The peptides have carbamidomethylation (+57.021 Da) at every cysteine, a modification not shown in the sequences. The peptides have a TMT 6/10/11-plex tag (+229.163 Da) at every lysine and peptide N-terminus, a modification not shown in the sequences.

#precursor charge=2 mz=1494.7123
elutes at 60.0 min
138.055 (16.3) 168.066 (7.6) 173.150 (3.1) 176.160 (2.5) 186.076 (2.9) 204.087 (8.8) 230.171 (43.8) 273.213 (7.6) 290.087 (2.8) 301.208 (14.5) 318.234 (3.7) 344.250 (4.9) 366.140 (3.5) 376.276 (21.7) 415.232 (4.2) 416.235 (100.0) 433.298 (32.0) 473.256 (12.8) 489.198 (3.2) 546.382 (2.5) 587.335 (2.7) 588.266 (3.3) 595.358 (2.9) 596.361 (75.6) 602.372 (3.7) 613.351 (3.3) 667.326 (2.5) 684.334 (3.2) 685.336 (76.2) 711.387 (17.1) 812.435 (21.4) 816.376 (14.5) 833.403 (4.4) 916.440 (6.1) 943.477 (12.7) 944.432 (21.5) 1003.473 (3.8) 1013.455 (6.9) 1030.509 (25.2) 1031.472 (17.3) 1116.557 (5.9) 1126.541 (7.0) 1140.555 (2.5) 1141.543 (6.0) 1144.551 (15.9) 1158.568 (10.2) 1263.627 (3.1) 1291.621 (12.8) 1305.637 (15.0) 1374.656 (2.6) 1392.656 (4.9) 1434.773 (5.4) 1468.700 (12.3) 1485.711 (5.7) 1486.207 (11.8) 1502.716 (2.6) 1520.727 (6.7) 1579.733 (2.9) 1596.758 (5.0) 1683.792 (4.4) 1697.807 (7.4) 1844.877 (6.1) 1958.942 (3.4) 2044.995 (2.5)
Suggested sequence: ADGPDMQSLFTQYFQSMTDYGK (0.99)
Modifications: only the fixed ones
Formula: C127[13C]8H200N28[15N]2O42S2
Monoisotopic mass: 2987.4087 Da
Precursor error: +0.5 ppm
Bond coverage: 20 of 21
Neutral mass: 2987.410 Da
Peptide ends: one end was not made by the enzyme
Peak annotations: 230.171 = tag ion | 273.213 = a1 | 301.208 = b1 | 376.276 = y1 | 416.235 = b2 | 433.298 = y2 | 473.256 = b3 | 596.361 = y3 | 667.326 = b5-H2O | 685.336 = b5 | 711.387 = y4 | 812.435 = y5 | 816.376 = b6 | 916.440 = a7 | 943.477 = y6 | 944.432 = b7 | 1003.473 = a8 | 1013.455 = b8-H2O | 1030.509 = y7 | 1031.472 = b8 | 1116.557 = a9 | 1126.541 = b9-H2O | 1140.555 = y8-H2O | 1141.543 = y8-NH3 | 1144.551 = b9 | 1158.568 = y8 | 1263.627 = a10 | 1291.621 = b10 | 1305.637 = y9 | 1374.656 = b11-H2O | 1468.700 = y10 | 1485.711 = parent-H2O++ | 1486.207 = parent-NH3++ | 1502.716 = b12-H2O | 1520.727 = b12 | 1579.733 = y11-NH3 | 1596.758 = y11 | 1683.792 = b13 | 1697.807 = y12 | 1844.877 = y13 | 2044.995 = y15

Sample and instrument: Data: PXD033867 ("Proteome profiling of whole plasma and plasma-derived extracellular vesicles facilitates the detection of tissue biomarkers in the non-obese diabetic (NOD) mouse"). The analysed material came from Mus musculus. Plasma depleted of albumin, transferrin and IgG, TMT 10-plex labelled, peptides fractionated by HiRIEF (IPG 3-10), then LC-MS/MS on Q Exactive HF. Conditions of this sample: strain: NOD; fraction: HiRIEF fraction 02. Cleavage enzyme: trypsin. Mass spectrometer Q Exactive HF, fragmentation HCD.